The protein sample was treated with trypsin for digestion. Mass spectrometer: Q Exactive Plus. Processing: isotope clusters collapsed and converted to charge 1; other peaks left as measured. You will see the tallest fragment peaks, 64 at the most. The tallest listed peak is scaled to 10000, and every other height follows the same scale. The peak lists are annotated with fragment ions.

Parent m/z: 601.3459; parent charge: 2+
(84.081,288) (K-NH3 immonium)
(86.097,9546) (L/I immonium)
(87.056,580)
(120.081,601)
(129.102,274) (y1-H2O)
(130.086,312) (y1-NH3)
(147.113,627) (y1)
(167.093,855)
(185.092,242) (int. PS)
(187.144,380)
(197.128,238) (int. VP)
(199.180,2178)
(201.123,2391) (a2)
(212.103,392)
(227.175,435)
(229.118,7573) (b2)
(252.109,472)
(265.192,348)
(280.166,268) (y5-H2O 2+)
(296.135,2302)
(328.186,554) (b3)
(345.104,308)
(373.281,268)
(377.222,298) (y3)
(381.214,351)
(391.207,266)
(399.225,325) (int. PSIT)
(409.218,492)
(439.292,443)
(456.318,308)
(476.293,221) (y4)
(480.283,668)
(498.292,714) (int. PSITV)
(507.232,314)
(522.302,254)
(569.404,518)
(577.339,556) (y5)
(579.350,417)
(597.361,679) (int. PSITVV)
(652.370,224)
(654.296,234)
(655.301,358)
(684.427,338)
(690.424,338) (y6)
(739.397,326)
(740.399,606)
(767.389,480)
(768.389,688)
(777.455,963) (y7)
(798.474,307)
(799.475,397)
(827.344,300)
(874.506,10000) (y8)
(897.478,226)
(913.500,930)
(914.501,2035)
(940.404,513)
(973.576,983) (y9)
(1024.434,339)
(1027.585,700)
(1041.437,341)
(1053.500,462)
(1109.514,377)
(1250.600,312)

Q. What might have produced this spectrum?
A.
1) VEVPSITVVMK: 99%

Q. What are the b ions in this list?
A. b2 and b3.